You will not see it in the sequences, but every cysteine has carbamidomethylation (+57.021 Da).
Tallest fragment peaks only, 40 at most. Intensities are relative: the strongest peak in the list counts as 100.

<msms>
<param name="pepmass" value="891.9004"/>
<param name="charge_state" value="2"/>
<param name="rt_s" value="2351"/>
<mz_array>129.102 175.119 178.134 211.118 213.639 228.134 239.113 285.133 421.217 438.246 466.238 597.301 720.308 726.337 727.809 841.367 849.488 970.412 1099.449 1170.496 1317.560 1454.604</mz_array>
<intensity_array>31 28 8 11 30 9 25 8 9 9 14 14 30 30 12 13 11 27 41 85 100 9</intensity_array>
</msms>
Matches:
* LNTHFAEEDEYASTR (firm, 99%)
Modifications: none | Chemical formula: C76H111N21O29 | Precursor mass error: +0.3 ppm | Cleavages seen: 10 of 14 | Taxon: Dreissena polymorpha | Observed mass: 1781.786 Da | Residues the ladder does not order: L1-N2, Y11-T14
Fragment assignments: {"175.119": "y1+", "211.118": "int. TH-CO", "228.134": "b2+", "239.113": "int. TH", "285.133": "int. HF", "438.246": "a4+", "466.238": "b4+", "597.301": "y5+", "726.337": "y6+", "727.809": "y12++", "841.367": "y7+", "970.412": "y8+", "1099.449": "y9+", "1170.496": "y10+", "1317.560": "y11+", "1454.604": "y12+"}

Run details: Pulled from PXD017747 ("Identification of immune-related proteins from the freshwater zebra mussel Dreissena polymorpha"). Species: Dreissena polymorpha. The peptides come from proteins digested with trypsin. Spectra from Q Exactive HF.